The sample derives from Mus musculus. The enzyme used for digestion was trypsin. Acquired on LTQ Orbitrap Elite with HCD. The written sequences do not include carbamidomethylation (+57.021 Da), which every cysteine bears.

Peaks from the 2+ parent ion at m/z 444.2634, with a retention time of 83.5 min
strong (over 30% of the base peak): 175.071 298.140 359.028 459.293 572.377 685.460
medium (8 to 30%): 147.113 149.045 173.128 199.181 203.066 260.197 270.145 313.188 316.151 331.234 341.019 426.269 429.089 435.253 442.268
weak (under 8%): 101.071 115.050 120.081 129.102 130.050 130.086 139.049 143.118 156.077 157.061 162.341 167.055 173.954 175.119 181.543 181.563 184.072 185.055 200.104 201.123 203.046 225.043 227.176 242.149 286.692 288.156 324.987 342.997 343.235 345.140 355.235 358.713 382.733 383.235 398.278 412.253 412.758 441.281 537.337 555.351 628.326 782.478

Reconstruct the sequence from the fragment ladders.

Precursor neutral mass is 886.512 Da (m/z 444.2634, charge state 2+).

The y series goes from the C-terminus, and its starting value is water plus a proton (19.018):
y1 147.113: +128.095 = K
y2 260.197: +113.084 = L/I
y3 331.234: +71.037 = A
y4 459.293: +128.059 = Q
y5 572.377: +113.084 = L/I
y6 685.460: +113.083 = L/I
Step from the final y ion to the whole peptide (MH+): 202.06 = a gap consistent with A + M, or D + S

b ions, from the N-terminus, starting at a proton (1.007):
b2 203.066: +202.059 = a gap consistent with A + M, or D + S
b3 316.151: +113.085 = L/I
b? 628.326: +312.175 = an unread stretch
Last b -> MH+ - H2O (whole peptide): 241.18 = a gap consistent with K + L/I

Reading, N- to C-terminus: [gap 202.059]LLQALK (unresolved stretches are given as masses). L stands for leucine or isoleucine, which have the same mass.

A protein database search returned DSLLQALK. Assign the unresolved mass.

- DS: calculated 202.059, observed 202.059
Calculated mass 886.512 Da; observed 886.512 Da.

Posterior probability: 99%
Ions assigned:
- 101.07: immonium Q
- 129.10: y1-18
- 130.09: y1-17
- 147.11: y1
- 173.13: int SL-28
- 175.07: a2
- 185.06: b2-18
- 199.18: int LL-28
- 200.10: int QA
- 201.12: int SL
- 203.07: b2
- 227.18: int LL
- 242.15: int LQ
- 260.20: y2
- 286.69: y5(2+)
- 288.16: a3
- 298.14: b3-18
- 313.19: int LQA
- 316.15: b3
- 331.23: y3
- 343.24: y6(2+)
- 355.24: int LLQ
- 426.27: int LLQA
- 441.28: y4-18
- 442.27: y4-17
- 459.29: y4
- 555.35: y5-17
- 572.38: y5
- 628.33: b6
- 685.46: y6